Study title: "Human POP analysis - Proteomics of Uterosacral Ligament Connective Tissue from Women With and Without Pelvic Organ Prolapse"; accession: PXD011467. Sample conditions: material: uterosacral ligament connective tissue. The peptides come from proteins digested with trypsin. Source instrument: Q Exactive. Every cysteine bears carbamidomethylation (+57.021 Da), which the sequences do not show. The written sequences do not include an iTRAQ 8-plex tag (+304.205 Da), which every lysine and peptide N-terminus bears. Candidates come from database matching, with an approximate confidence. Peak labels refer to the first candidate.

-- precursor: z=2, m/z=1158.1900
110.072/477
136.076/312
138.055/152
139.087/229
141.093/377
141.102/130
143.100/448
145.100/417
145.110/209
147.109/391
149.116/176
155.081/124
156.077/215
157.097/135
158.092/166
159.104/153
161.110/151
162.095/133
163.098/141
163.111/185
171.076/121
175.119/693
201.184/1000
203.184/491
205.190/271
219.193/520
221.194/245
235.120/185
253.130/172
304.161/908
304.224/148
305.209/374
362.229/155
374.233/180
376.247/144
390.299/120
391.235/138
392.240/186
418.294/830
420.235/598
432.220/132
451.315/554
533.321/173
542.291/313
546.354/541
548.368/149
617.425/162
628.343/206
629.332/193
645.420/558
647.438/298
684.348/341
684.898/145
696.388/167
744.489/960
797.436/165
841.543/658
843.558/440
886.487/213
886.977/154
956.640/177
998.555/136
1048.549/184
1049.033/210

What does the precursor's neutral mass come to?
2314.365 Da, found by subtracting 1.00728 from the m/z and multiplying the difference by 2.

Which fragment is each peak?
451.315 y1 | 647.438 y3 | 841.543 y5 | 418.294 b1 | 546.354 b2 | 645.420 b3 | 744.489 b4 | 843.558 b5 | 956.640 b6 | 628.343 y10-NH3++ | 390.299 a1 | 617.425 a3 | 391.235 internal PPPV | 305.209 cleaved tag

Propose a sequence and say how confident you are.
1. IQVVVLSASDASPPPVK (99%)